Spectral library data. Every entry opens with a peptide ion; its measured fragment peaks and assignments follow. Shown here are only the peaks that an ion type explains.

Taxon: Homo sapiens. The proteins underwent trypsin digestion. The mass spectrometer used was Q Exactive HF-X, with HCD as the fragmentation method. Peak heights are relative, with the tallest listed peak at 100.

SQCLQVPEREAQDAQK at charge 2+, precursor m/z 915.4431
129.102: 34% <y1-H2O>
130.086: 19% <y1-NH3>
147.112: 41% <y1>
216.097: 57% <b2>
257.160: 12% <y2-H2O>
258.145: 25% <y2-NH3>
275.169: 20% <y2>
315.129: 10% <internal-AQD>
319.106: 61% <b3>
345.157: 21% <internal-QCL>
346.206: 59% <y3>
432.190: 35% <b4>
461.233: 19% <y4>
560.246: 30% <b5>
642.287: 13% <b6-NH3>
659.321: 25% <b6>
807.887: 10% <y14(2+)>
906.442: 13% <prec-H2O(2+)>
906.935: 27% <prec-NH3(2+)>
1154.538: 15% <y10-NH3>
1171.569: 100% <y10>
1270.631: 24% <y11>
1369.641: 11% <b12>
1398.689: 12% <y12>
1484.674: 37% <b13>
1555.727: 17% <b14>
1683.769: 12% <b15>
Reliability: 99%

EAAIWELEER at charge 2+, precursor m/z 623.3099
86.097: 100% <Imm-L/I>
102.055: 8% <a1>
159.091: 8% <Imm-W>
173.092: 5% <a2>
175.119: 10% <y1>
183.076: 3% <b2-H2O>
201.087: 8% <b2>
215.138: 4% <internal-EL-CO>
225.123: 7% <internal-EL-H2O>
243.132: 3% <internal-EL>
254.113: 4% <b3-H2O>
272.123: 12% <b3>
304.160: 3% <y2>
546.288: 5% <y4>
675.329: 9% <y5>
795.395: 2% <b7-H2O>
861.406: 25% <y6>
974.483: 4% <y7>
Reliability: 99%

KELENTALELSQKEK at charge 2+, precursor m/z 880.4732
129.103: 100% <y1-H2O>
240.133: 44% <b2-H2O>
258.143: 16% <b2>
276.156: 20% <y2>
353.215: 15% <b3-H2O>
371.227: 19% <b3>
404.249: 18% <y3>
500.269: 13% <b4>
619.335: 23% <y5>
732.424: 23% <y6>
751.898: 17% <y13(2+)>
807.412: 32% <b14(2+)>
861.459: 21% <y7>
871.963: 60% <prec-NH3(2+)>
974.551: 25% <y8>
1028.514: 18% <b9>
1045.567: 24% <y9>
1141.593: 15% <b10>
1146.620: 18% <y10>
1260.671: 17% <y11>
1389.707: 16% <y12>
1502.794: 18% <y13>
Reliability: 99%